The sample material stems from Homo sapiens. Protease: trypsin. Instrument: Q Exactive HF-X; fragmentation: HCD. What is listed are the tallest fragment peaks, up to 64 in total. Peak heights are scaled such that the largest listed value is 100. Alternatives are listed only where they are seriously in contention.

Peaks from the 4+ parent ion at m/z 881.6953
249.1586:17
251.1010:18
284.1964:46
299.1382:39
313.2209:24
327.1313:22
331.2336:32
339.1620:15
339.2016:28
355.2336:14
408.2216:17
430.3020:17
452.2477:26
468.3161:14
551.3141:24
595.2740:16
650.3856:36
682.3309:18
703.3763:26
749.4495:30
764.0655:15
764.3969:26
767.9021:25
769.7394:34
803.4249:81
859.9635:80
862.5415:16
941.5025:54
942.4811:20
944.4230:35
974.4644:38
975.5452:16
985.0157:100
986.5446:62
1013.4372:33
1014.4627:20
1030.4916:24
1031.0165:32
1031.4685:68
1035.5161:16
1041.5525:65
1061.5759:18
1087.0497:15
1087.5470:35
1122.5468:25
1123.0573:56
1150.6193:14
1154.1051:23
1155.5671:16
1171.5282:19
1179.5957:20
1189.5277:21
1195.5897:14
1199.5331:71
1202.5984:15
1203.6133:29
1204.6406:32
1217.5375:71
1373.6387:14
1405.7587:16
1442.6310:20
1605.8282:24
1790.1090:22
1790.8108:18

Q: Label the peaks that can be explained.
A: 331.23 y_3 | 430.30 y_4 | 650.39 y_6 | 749.45 y_7 | 862.54 y_8 | 1405.76 y_13 | 703.38 y_13^2 | 767.90 y_14^2 | 1605.83 y_15 | 803.42 y_15^2 | 859.96 y_16^2 | 941.50 y_17^2 | 985.02 y_18^2 | 1041.55 y_19^2 | 1154.11 y_21^2 | 769.74 y_21^3 | 327.13 b_2 | 944.42 b_7 | 1031.47 b_8 | 1217.54 b_9 | 1442.63 b_11 | 313.22 y_3-H2O | 1013.44 b_8-H2O | 1199.53 b_9-H2O | 299.14 a_2 | 251.10 internal-SY | 284.20 internal-VLA | 339.20 internal-PQL

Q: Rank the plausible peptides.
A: YYFYHGLSWPQLSYIAEDENGKIVGYVLAK [99%]

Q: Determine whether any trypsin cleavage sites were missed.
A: Missed cleavage count: 1; located after K22.

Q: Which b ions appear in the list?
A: b2, b7, b8, b9 and b11.

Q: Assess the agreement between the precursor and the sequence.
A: m/z (calc) = 881.6948; error = +0.6 ppm.

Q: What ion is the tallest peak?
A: That peak, m/z 985.0157, is y_18^2: the last 18 residues (SYIAEDENGKIVGYVLAK), charge 2+.